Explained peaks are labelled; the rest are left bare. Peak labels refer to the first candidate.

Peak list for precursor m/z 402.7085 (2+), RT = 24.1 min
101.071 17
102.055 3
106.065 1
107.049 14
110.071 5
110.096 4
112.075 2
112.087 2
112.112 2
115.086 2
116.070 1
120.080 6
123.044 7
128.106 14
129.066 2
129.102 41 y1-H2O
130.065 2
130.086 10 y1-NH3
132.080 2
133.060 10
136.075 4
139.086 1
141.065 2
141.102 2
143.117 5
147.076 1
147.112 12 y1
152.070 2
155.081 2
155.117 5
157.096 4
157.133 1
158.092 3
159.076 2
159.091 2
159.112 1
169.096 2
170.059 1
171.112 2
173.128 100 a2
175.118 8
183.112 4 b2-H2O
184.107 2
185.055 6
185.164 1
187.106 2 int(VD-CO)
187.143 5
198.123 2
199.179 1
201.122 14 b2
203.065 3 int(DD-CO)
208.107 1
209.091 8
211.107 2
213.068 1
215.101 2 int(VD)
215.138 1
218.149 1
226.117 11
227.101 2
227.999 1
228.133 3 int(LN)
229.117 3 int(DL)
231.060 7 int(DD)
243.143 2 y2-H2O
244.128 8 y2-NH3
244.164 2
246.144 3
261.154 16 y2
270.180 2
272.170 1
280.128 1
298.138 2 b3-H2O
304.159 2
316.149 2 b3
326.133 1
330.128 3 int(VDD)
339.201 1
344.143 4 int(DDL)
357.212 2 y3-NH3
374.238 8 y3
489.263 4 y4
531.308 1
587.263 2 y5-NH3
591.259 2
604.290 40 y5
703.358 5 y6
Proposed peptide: TVDDLNK (confidence 99%)
PTMs: none
Formula: C33H57N9O14
Precursor error: -0.1 ppm
Protein: ATP synthase-coupling factor 6, mitochondrial (Bma-atp-4, A0A0J9XN77)
Position in protein: 131-137
Neutral mass: 803.402 Da
Order taken from the database: none

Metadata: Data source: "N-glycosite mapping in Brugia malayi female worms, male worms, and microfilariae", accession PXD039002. Origin (species): Brugia malayi. Sample details: material: microfilariae; time: microfilariae; treatment: PNGase F deglycosylation in 18O water; extract: total tryptic peptides (no enrichment). Digestion of the proteins employed trypsin. Instrument: Q Exactive; fragmentation: HCD.